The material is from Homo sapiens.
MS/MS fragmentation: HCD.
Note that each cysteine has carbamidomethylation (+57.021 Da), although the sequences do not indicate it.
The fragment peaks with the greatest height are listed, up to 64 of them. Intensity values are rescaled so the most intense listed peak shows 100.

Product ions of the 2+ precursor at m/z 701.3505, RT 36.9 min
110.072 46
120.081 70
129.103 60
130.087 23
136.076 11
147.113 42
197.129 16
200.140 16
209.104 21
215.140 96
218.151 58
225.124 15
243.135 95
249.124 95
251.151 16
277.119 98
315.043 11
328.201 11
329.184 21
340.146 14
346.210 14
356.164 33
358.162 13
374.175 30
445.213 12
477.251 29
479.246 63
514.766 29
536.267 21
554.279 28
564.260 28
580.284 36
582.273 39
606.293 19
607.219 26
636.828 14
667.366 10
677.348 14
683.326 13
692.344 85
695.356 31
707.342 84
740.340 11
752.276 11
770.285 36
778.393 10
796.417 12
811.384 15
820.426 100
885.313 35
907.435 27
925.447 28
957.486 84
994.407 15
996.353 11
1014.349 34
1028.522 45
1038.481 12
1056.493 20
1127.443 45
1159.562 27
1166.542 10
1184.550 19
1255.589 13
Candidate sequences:
1. ELMAHLTEMQAK (confidence 99%)
Mods: none | Theoretical neutral mass: 1400.6792 Da | Intensity explained: 72% | Protein match: Leupaxin (LPXN, O60711) | Position in protein: 95-106 | Observed mass: 1400.686 Da
Peak identities: 147.113 is y1, 218.151 is y2, 346.210 is y3, 477.251 is y4, 606.293 is y5, 707.342 is y6, 820.426 is y7, 957.486 is y8, 479.246 is y8^2, 1028.522 is y9, 514.766 is y9^2, 1159.562 is y10, 580.284 is y10^2, 636.828 is y11^2, 243.135 is b2, 374.175 is b3, 445.213 is b4, 582.273 is b5, 695.356 is b6, 925.447 is b8, 1056.493 is b9, 1184.550 is b10, 1255.589 is b11, 129.103 is y1-H2O, 130.087 is y1-NH3, 200.140 is y2-H2O, 328.201 is y3-H2O, 329.184 is y3-NH3, 225.124 is b2-H2O, 356.164 is b3-H2O, 564.260 is b5-H2O, 677.348 is b6-H2O, 778.393 is b7-H2O, 907.435 is b8-H2O, 1038.481 is b9-H2O, 1166.542 is b10-H2O, 215.140 is a2, 554.279 is a5, 667.366 is a6, 692.344 is precursor-H2O^2, 209.104 is internal AH, 251.151 is internal HL, 340.146 is internal MAH, 110.072 is Imm-H